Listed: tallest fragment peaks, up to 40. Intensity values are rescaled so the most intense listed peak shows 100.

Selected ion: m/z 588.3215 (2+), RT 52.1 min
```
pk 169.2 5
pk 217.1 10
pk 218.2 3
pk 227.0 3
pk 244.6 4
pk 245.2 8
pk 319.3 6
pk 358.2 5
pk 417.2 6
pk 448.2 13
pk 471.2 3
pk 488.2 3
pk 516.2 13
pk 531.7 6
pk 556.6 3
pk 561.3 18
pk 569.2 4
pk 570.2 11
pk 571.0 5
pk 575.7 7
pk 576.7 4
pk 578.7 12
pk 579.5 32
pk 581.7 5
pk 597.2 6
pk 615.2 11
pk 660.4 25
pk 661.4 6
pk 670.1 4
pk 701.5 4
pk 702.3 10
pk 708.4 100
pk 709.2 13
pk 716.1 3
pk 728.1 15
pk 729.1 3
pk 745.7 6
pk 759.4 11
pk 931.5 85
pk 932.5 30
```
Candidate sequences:
1) LMGDVVLETAK [0.99]
Mods: none; Theoretical neutral mass: 1174.6268 Da; Matched intensity: 55%; Backbone bonds with an ion: 6 of 10; From protein: UPF0210 protein SAMN02745229_00422 (SAMN02745229_00422, A0A1M5SWC4); Position in protein: 166-176; Residues the ladder does not order: G3-D4, E8-K11
Fragment assignments:
- y4, 448.2
- y5, 561.3
- y6, 660.4
- y7, 759.4
- y9, 931.5
- y10^2, 531.7
- b2, 245.2
- b4, 417.2
- b5, 516.2
- b6, 615.2
- b2-H2O, 227.0
- b6-H2O, 597.2
- a2, 217.1
- a5, 488.2
- parent-H2O^2, 579.5
- y6 iso1, 661.4
- y9 iso1, 932.5

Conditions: Cell pellets sonicated, proteins separated by SDS-PAGE with in-gel digestion, or S-Trap plus basic pH reversed-phase fractionation for pairwise pellets; supernatants enriched with StrataClean beads then gel. C18 nanoLC, CID data-dependent MS/MS on LTQ Orbitrap, Velos Pro or Elite. Enzyme used for proteolysis: trypsin. Fragmentation: CID. Expect fragment mass errors of up to 0.5 m/z.